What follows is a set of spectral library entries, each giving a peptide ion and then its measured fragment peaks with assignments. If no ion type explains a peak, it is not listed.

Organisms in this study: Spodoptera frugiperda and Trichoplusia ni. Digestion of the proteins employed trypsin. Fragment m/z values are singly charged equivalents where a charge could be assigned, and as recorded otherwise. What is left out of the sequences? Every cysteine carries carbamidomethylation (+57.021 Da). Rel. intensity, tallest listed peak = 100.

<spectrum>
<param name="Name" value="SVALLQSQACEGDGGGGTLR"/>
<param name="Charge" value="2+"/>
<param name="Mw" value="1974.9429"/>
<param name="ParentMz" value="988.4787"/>
<mass>159.113 175.119 185.129 187.107 227.176 258.146 343.236 353.220 371.228 617.339 789.387 918.427 1078.459 1149.492 1260.535 1277.568 1364.582 1474.639 1492.647 1605.726</mass>
<i>6.3 7.1 3.9 20.1 4.6 57.1 7.7 7.5 31.7 62.1 30.9 18.6 48.2 55.4 5.8 21.1 100.0 25.0 77.9 28.3</i>
<label>"a(2)" "y(1)" "int(AL)" "b(2)" "int(LL)" "b(3)" "a(4)" "b(4)-H2O" "b(4)" "y(7)" "y(9)" "y(10)" "y(11)" "y(12)" "y(13)-NH3" "y(13)" "y(14)" "y(15)-H2O" "y(15)" "y(16)"</label>
</spectrum>
Confidence: 99%